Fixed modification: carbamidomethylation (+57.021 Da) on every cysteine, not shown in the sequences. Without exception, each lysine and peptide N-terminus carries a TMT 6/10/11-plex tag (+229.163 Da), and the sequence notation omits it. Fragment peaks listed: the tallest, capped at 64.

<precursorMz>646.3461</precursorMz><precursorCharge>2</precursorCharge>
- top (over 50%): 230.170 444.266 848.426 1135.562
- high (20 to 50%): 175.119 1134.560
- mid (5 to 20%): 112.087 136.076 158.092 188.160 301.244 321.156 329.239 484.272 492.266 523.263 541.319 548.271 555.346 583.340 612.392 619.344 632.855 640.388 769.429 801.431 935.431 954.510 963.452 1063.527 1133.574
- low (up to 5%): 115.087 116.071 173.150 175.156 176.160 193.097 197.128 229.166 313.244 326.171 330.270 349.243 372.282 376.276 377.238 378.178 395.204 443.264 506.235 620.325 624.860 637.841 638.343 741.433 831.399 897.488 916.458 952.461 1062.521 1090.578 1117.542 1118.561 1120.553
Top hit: VDPVEQGYR
How sure: 99%
Close rivals: -
Precursor error: +0.4 ppm
Bonds covered: 8 of 8
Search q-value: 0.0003
Protein match: PKHD-type hydroxylase Synpcc7942_0015 (Synpcc7942_0015, Q31SC2)
Measured neutral mass: 1290.678 Da
Assignments: 112.09 immonium R-NH3 | 136.08 immonium Y | 158.09 y1-NH3 | 175.12 y1 | 197.13 internal PV | 230.17 tag ion | 301.24 a1 | 321.16 y2-NH3 | 326.17 internal PVE | 329.24 b1 | 378.18 y3-NH3 | 395.20 y3 | 444.27 b2 | 506.24 y4-NH3 | 523.26 y4 | 541.32 b3 | 612.39 a4 | 640.39 b4 | 741.43 a5 | 769.43 b5 | 831.40 y7-NH3 | 848.43 y7 | 897.49 b6 | 954.51 b7 | 963.45 y8

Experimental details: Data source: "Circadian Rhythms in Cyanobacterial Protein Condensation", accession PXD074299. In terms of species, the sample is from Synechococcus elongatus PCC 7942 = FACHB-805. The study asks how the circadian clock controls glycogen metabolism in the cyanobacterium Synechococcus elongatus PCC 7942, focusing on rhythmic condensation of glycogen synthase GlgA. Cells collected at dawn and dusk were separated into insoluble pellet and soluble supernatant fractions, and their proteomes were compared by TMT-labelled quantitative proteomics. Sample conditions: strain: PCC 7942; time: dawn; extract: insoluble pellet fraction. The protease here was trypsin. Fragmentation: HCD; instrument: Orbitrap Fusion Lumos.